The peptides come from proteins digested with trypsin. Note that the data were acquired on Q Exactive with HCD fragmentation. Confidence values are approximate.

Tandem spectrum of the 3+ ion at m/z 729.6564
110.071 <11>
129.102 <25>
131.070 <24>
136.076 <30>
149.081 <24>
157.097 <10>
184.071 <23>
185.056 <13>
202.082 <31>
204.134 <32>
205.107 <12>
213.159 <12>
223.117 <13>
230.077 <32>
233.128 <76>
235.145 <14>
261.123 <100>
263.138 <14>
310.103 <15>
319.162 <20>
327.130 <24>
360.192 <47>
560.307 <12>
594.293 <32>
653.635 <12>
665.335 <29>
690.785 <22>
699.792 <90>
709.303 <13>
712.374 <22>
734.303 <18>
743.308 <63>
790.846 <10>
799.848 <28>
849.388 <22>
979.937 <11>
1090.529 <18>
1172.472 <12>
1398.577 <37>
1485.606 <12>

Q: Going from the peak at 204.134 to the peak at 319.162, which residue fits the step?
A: Peak-to-peak difference 115.028; matches aspartate (D), residue mass 115.027.

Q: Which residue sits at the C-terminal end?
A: K, that is, lysine.

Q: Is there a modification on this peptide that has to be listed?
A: No.

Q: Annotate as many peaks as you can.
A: 204.134 [y2 +GK] | 319.162 [y3 +D] | 712.374 [y6 +HQK] | 1172.472 [y10] | 1398.577 [y12 +PE] | 699.792 [y12 2+] | 1485.606 [y13 +S] | 743.308 [y13 2+] | 799.848 [y14 2+ +L] | 849.388 [y15 2+ +V] | 230.077 [b2 +ND] | 327.130 [b3 +P] | 129.102 [y1-H2O] | 690.785 [y12-H2O 2+] | 734.303 [y13-H2O 2+] | 790.846 [y14-H2O 2+] | 310.103 [b3-NH3] | 202.082 [a2] | 213.159 [int(VL)] | 233.128 [int(PY-CO)] | 235.145 [int(YV-CO)] | 261.123 [int(PY)] | 263.138 [int(YV)] | 360.192 [int(PYV)] | 560.307 [int(PYVLS)] | 110.071 [H immonium] | 136.076 [Y immonium]

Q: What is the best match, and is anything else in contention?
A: NDPYVLSPEDDDDHQKDGK (prob. 0.99)

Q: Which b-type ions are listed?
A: b2 and b3.

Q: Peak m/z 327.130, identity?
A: Ion b3 is the peak at m/z 327.130: the first 3 residues (NDP), charge 1+.